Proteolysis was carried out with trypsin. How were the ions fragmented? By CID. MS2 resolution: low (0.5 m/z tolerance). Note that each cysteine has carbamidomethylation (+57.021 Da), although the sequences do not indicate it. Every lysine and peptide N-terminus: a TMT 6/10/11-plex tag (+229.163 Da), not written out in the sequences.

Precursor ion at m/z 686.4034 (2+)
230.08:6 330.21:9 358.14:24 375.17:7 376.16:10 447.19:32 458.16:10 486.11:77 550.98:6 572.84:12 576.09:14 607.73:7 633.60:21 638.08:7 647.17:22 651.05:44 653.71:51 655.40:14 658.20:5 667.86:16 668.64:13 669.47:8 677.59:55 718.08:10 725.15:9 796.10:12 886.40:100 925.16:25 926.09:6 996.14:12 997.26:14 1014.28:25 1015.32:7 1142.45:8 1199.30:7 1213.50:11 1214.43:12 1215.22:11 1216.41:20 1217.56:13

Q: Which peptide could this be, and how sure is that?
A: QQPAAAEAK (confidence 0.99)

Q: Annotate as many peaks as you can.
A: 376.16 = y1; 447.19 = y2; 576.09 = y3; 647.17 = y4; 718.08 = y5; 886.40 = y7; 1014.28 = y8; 486.11 = b2; 725.15 = b5; 796.10 = b6; 925.16 = b7; 996.14 = b8; 997.26 = y8-NH3; 330.21 = a1; 458.16 = a2; 358.14 = b1 or y1-H2O; 677.59 = prec-H2O(2+); 926.09 = b7 iso1; 1015.32 = y8 iso1

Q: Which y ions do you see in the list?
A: y1, y2, y3, y4, y5, y7 and y8.

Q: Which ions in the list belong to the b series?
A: b2, b5, b6, b7 and b8.

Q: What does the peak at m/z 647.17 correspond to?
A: For m/z 647.17, the assignment is y4: the last 4 residues (AEAK), charge 1+.